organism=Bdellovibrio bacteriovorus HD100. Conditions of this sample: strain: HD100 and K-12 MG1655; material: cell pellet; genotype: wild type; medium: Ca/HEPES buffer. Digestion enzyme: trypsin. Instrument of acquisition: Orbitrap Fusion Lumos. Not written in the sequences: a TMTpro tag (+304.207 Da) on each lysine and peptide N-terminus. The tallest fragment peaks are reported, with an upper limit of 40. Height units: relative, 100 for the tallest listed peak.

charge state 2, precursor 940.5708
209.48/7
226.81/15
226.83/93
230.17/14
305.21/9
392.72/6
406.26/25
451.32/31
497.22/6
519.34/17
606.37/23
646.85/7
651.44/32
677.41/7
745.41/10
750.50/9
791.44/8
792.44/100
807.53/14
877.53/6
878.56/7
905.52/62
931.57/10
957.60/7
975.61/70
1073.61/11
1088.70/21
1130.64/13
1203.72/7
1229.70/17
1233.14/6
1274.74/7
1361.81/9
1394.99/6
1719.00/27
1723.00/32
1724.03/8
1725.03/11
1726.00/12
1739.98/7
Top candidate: TLSADLPAGVSLK, 0.99
Chemical formula: C72[13C]14H148N16[15N]4O25
Theoretical neutral mass: 1879.1276 Da
Precursor mass error: -0.3 ppm
Explained intensity: 64%
Cleavages seen: 11 of 12
Protein match: Transport protein involved in the [Fe-S] cluster assembly (sufD, Q6MRA4)
Location: 96-108
Observed mass: 1879.127 Da
Order not shown by the fragments: S11-L12
Annotation: whole tag at 305.21, b1 at 406.26, y1 at 451.32, b2 at 519.34, b3 at 606.37, y3 at 651.44, b4 at 677.41, y4 at 750.50, b5 at 792.44, y5 at 807.53, a6 at 877.53, y6 at 878.56, b6 at 905.52, precursor-H2O 2+ at 931.57, y7-H2O at 957.60, y7 at 975.61, b8 at 1073.61, y8 at 1088.70, b9 at 1130.64, y9 at 1203.72, b10 at 1229.70, y11 at 1361.81